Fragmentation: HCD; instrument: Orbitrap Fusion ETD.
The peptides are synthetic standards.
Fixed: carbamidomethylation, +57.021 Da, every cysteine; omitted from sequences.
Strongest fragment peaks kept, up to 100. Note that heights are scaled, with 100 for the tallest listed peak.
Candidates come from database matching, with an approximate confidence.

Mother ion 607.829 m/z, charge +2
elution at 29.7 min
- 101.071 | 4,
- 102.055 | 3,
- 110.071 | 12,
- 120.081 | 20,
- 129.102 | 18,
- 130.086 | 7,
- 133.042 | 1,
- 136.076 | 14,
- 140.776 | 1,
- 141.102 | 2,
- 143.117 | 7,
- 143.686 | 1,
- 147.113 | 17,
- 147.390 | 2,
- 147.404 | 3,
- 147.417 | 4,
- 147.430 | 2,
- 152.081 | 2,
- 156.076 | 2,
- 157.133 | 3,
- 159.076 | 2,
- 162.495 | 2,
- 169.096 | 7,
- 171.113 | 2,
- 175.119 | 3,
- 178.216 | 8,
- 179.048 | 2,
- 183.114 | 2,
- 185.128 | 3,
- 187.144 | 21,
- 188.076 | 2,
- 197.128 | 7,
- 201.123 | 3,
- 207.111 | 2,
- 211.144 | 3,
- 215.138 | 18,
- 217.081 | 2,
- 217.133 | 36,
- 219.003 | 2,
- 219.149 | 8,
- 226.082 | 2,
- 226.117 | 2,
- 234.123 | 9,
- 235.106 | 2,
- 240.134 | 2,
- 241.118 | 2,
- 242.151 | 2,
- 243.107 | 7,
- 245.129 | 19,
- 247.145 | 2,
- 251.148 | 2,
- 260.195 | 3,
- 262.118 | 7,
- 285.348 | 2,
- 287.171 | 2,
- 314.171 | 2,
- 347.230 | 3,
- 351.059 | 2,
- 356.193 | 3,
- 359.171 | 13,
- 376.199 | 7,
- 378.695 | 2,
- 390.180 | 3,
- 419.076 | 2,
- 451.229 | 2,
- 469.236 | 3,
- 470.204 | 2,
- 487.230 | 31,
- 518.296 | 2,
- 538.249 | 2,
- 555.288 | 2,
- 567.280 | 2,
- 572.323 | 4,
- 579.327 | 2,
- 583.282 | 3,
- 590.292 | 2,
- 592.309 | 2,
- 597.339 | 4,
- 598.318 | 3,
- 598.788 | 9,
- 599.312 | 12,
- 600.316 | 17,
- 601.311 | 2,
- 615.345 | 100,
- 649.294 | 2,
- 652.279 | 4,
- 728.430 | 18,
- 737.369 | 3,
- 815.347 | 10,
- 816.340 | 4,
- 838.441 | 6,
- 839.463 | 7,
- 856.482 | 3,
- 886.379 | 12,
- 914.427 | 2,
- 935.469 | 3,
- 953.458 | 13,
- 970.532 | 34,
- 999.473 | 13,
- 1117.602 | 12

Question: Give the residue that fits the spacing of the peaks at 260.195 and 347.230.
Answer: The spacing of 87.035 matches serine (S), whose residue mass is 87.032.

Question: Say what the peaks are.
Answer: 147.11: y1 | 260.20: y2 | 347.23: y3 | 518.30: y5 | 615.35: y6 | 728.43: y7 | 856.48: y8 | 970.53: y9 | 1117.60: y10 | 245.13: b2 | 359.17: b3 | 487.23: b4 | 600.32: b5 | 129.10: y1-H2O | 130.09: y1-NH3 | 597.34: y6-H2O | 598.32: y6-NH3 | 839.46: y8-NH3 | 470.20: b4-NH3 | 583.28: b5-NH3 | 737.37: b7-NH3 | 217.13: a2 | 572.32: a5 | 599.31: parent-NH3++ | 183.11: SL-H2O internal | 201.12: SL internal | 211.14: IP internal | 234.12: FN-CO internal | 242.15: QI internal | 243.11: NQ internal | 262.12: FN internal | 356.19: NQI internal | 390.18: FNQ internal | 469.24: PGNSL internal | 101.07: Imm-Q | 120.08: Imm-F | 601.31: b5 iso1

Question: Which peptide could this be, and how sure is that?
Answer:
1. PFNQIPGNSLK (99%)

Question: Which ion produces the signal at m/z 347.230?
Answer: m/z 347.230 is assigned as y3, that is, the last 3 residues (SLK), charge 1+.